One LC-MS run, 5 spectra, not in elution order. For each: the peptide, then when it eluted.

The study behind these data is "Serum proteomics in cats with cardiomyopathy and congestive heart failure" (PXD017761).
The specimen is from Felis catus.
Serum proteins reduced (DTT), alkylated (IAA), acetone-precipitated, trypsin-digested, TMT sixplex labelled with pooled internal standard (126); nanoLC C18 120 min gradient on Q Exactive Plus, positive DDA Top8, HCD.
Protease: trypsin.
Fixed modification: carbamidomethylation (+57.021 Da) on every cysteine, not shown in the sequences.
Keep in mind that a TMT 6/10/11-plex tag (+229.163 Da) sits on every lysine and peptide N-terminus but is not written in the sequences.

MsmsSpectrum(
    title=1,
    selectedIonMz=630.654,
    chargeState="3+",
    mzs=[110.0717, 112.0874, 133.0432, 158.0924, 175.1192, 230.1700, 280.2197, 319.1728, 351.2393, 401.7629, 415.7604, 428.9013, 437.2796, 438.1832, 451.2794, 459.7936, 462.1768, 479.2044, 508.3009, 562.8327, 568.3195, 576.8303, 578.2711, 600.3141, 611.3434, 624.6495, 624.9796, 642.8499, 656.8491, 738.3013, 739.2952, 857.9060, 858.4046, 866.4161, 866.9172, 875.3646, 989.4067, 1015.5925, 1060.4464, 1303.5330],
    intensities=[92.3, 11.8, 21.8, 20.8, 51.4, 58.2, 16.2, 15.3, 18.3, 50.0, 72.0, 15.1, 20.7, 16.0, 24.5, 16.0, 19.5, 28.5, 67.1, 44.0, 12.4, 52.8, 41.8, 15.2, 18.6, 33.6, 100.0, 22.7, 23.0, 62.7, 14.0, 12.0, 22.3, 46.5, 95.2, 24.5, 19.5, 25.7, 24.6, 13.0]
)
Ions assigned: 175.1192 -> y1 +R | 319.1728 -> y3 +GS | 479.2044 -> y4 +C | 578.2711 -> y5 +V | 738.3013 -> y6 +C | 875.3646 -> y7 +H | 438.1832 -> y7(2+) | 989.4067 -> y8 +N | 1060.4464 -> y9 +A | 1303.5330 -> y11 +NE | 351.2393 -> b2(2+) +KN | 415.7604 -> b3(2+) +E | 451.2794 -> b4(2+) +A | 1015.5925 -> b5 +N | 508.3009 -> b5(2+) | 576.8303 -> b6(2+) +H | 656.8491 -> b7(2+) +C | 158.0924 -> y1-NH3 | 462.1768 -> y4-NH3 | 568.3195 -> b6-NH3(2+) | 624.6495 -> precursor-H2O(3+) | 624.9796 -> precursor-NH3(3+) | 110.0717 -> imm H | 112.0874 -> imm R-NH3 | 133.0432 -> imm C(cam) | 230.1700 -> tag ion
Candidates, best first:
* KNEANHCVCGSR: almost certain, 99%
Elution time: 41.0 minutes

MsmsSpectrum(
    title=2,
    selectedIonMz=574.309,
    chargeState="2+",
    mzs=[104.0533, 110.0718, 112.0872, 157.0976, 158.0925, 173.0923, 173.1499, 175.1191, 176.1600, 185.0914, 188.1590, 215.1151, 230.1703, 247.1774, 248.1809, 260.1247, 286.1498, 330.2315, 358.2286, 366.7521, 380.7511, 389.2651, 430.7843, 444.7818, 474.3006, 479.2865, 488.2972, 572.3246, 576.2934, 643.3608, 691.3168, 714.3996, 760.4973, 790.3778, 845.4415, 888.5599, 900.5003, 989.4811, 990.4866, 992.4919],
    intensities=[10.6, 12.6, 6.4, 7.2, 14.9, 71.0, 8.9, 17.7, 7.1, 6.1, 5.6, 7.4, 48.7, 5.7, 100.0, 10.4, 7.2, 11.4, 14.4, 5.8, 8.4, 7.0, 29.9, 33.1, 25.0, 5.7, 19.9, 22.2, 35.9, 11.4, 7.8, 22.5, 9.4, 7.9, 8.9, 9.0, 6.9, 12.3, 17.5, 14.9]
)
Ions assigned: 175.1191 -> y1 +R | 576.2934 -> y6 | 691.3168 -> y7 +D | 358.2286 -> b1 +Q | 572.3246 -> b3 +VD | 643.3608 -> b4 +A | 714.3996 -> b5 +A | 845.4415 -> b6 +M | 158.0925 -> y1-NH3 | 215.1151 -> y2-NH3 | 286.1498 -> y3-NH3 | 330.2315 -> a1 | 104.0533 -> imm M | 112.0872 -> imm R-NH3 | 230.1703 -> tag ion
Candidates, best first:
* QVDAAMAGR: almost certain, 99%
Elution time: 55.0 minutes

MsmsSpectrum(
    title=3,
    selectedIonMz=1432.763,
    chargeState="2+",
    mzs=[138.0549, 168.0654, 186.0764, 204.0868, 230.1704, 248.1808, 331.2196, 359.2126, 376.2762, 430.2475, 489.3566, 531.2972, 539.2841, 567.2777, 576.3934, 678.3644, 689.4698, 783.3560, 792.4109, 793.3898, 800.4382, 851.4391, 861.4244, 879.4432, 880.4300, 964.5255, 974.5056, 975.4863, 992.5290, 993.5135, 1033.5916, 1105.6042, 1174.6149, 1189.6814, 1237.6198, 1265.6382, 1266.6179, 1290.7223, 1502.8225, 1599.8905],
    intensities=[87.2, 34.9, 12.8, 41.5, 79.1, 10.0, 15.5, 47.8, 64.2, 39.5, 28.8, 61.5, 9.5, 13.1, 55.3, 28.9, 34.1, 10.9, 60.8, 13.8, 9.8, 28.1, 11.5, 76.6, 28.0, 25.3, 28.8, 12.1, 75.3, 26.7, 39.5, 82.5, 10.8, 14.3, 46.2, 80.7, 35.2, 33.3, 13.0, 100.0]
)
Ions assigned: 376.2762 -> y1 +K | 489.3566 -> y2 +L | 576.3934 -> y3 +S | 689.4698 -> y4 +L | 1033.5916 -> y7 +SEQ | 1189.6814 -> y9 +GV | 1290.7223 -> y10 +T | 1502.8225 -> y12 +PD | 1599.8905 -> y13 +P | 800.4382 -> y13(2+) | 359.2126 -> b1 +E | 430.2475 -> b2 +A | 531.2972 -> b3 +T | 678.3644 -> b4 +F | 792.4109 -> b5 +N | 879.4432 -> b6 +S | 992.5290 -> b7 +L | 1105.6042 -> b8 +L | 1265.6382 -> b9 +C | 861.4244 -> b6-H2O | 974.5056 -> b7-H2O | 975.4863 -> b7-NH3 | 331.2196 -> a1 | 851.4391 -> a6 | 964.5255 -> a7 | 567.2777 -> int PPDTGV | 230.1704 -> tag ion
Candidates, best first:
* EATFNSLLCPPDTGVSEQLSLK: almost certain, 99%
Elution time: 98.9 minutes

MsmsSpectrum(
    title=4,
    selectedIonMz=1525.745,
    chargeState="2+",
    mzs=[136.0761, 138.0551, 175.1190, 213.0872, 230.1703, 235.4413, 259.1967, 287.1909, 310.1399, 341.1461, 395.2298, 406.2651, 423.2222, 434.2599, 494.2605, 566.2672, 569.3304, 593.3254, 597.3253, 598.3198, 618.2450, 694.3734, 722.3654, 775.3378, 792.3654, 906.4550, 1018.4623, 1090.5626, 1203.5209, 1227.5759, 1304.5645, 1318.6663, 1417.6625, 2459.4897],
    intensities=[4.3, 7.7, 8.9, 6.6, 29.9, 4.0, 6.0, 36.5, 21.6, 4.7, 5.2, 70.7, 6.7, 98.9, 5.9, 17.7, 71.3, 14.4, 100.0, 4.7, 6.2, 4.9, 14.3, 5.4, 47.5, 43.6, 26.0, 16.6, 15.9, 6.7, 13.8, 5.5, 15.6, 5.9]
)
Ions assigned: 175.1190 -> y1 +R | 566.2672 -> y4 +NNY | 792.3654 -> y6 +PE | 1018.4623 -> y8 +PE | 1203.5209 -> y10 +GQ | 1304.5645 -> y11 +T | 1417.6625 -> y12 +I | 1227.5759 -> y21(2+) | 287.1909 -> b1 +G | 434.2599 -> b2 +F | 597.3253 -> b3 +Y | 694.3734 -> b4 +P | 906.4550 -> b6 +PD | 1090.5626 -> b8 +IA | 1318.6663 -> b10 +VE | 775.3378 -> y6-NH3 | 259.1967 -> a1 | 406.2651 -> a2 | 569.3304 -> a3 | 213.0872 -> int PD | 310.1399 -> int PPD | 341.1461 -> int PEN | 423.2222 -> int PPDI | 494.2605 -> int PPDIA | 593.3254 -> int PPDIAV | 136.0761 -> imm Y | 230.1703 -> tag ion
Candidates, best first:
* GFYPPDIAVEWEITGQPEPENNYR: almost certain, 99%
Elution time: 103.5 minutes

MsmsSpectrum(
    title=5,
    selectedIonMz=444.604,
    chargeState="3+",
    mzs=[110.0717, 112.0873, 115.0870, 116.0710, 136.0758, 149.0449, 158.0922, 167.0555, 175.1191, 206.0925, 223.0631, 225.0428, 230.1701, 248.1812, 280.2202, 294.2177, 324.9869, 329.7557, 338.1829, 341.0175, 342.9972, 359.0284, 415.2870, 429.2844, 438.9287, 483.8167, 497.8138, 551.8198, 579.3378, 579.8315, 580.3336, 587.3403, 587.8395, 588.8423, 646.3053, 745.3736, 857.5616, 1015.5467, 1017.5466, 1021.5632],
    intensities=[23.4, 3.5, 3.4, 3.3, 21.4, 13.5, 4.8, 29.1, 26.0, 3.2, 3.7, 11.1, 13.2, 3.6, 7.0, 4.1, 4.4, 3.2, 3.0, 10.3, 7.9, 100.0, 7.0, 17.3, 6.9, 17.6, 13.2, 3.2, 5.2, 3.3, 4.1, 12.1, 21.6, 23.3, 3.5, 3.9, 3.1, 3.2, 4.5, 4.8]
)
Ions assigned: 175.1191 -> y1 +R | 338.1829 -> y2 +Y | 646.3053 -> y5 +GNH | 745.3736 -> y6 +V | 294.2177 -> b1(2+) +K | 857.5616 -> b4 +VGN | 429.2844 -> b4(2+) | 497.8138 -> b5(2+) +H | 158.0922 -> y1-NH3 | 438.9287 -> precursor-NH3(3+) | 110.0717 -> imm H | 112.0873 -> imm R-NH3 | 136.0758 -> imm Y | 230.1701 -> tag ion
Candidates, best first:
* KVGNHYR: almost certain, 99%
Elution time: 42.0 minutes